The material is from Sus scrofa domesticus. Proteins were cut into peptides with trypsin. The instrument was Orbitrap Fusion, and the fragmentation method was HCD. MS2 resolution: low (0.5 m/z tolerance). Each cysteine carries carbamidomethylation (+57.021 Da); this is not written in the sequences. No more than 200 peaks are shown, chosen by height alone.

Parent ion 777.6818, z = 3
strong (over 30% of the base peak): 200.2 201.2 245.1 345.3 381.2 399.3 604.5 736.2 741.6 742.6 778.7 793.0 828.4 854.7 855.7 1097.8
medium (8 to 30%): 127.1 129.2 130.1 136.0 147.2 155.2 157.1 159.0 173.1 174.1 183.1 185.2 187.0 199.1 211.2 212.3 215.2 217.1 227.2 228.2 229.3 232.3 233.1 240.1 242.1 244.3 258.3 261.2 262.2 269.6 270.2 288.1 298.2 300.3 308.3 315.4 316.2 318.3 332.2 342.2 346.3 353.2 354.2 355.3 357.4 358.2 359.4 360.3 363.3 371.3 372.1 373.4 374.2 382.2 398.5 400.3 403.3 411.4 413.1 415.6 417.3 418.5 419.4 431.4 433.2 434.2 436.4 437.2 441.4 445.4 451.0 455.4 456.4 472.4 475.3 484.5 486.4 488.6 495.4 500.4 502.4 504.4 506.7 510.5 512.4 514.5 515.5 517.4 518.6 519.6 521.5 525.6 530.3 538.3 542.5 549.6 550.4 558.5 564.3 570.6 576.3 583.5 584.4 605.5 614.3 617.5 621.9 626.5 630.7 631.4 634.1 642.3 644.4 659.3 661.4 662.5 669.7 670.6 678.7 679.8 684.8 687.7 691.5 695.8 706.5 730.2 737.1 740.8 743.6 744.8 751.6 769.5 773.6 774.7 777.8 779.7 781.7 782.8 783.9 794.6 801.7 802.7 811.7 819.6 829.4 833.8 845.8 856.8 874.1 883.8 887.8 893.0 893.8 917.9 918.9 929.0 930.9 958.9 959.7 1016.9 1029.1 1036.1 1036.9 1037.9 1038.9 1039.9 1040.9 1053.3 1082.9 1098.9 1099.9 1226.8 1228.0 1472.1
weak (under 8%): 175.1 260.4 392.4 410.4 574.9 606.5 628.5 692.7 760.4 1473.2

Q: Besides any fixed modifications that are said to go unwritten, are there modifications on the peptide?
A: No, none to report.

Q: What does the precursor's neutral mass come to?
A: First m/z − 1.00728, then × 3: 2330.024 Da.

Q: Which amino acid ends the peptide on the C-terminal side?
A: Arginine, i.e. R.

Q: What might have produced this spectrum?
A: EDATMEAIDEEGWLHSGDLGR 99%

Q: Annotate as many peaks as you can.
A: 232.3 (y2) | 245.1 (b2) | 316.2 (b3) | 345.3 (y3) | 417.3 (b4) | 517.4 (y5) | 549.6 (y10++) | 604.5 (y6) | 605.5 (y6 M+1) | 678.7 (y12++) | 736.2 (y13++) | 741.6 (y7) | 828.4 (y15++) | 854.7 (y8) | 855.7 (b15-H2O++) | 1040.9 (y9) | 1097.8 (y10) | 1098.9 (y10 M+1) | 1226.8 (y11) | 1228.0 (y11 M+1)